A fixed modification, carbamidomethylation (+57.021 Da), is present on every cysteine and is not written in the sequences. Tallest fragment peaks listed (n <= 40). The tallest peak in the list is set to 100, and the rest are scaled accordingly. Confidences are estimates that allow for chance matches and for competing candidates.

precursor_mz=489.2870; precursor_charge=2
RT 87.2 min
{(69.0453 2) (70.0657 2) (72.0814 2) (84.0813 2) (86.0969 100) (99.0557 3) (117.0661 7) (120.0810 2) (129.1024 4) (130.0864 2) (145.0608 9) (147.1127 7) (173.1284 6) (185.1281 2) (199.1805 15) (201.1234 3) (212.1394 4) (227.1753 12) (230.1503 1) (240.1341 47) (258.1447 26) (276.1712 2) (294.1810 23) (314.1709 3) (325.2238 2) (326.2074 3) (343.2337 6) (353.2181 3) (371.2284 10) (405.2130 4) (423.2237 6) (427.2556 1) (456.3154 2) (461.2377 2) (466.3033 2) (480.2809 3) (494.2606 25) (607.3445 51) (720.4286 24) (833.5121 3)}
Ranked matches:
1. GSLLLAEFK	high
PTMs: none
Molecular formula: C46H76N10O13
Calculated monoisotopic mass: 976.5593 Da
Mass error: +0.1 ppm
Bond coverage: 7 of 8
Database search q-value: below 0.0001
Annotation:
{(69.0453 2) [none] (70.0657 2) [none] (72.0814 2) [none] (84.0813 2) [immonium K-NH3] (86.0969 100) [immonium L/I] (99.0557 3) [none] (117.0661 7) [a2] (120.0810 2) [immonium F] (129.1024 4) [y1-H2O] (130.0864 2) [y1-NH3] (145.0608 9) [b2] (147.1127 7) [y1] (173.1284 6) [internal-SL-CO] (185.1281 2) [internal-LA] (199.1805 15) [internal-LL-CO] (201.1234 3) [internal-SL] (212.1394 4) [none] (227.1753 12) [internal-LL] (230.1503 1) [a3] (240.1341 47) [b3-H2O] (258.1447 26) [b3] (276.1712 2) [y2-H2O] (294.1810 23) [y2] (314.1709 3) [internal-LAE] (325.2238 2) [none] (326.2074 3) [none] (343.2337 6) [a4] (353.2181 3) [b4-H2O] (371.2284 10) [b4] (405.2130 4) [y3-H2O] (423.2237 6) [y3] (427.2556 1) [internal-LLAE] (456.3154 2) [none] (461.2377 2) [internal-LAEF] (466.3033 2) [b5-H2O] (480.2809 3) [precursor-H2O++] (494.2606 25) [y4] (607.3445 51) [y5] (720.4286 24) [y6] (833.5121 3) [y7]}

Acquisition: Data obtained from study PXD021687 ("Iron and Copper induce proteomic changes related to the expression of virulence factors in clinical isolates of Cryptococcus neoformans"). The sample was prepared from Cryptococcus neoformans VNI. Sample details: strain: clinical isolate 2807 (VNI); material: cytoplasmic protein extract of yeast cells; medium: minimal medium. Protease used: trypsin. Mass spectrometer used: Q Exactive HF.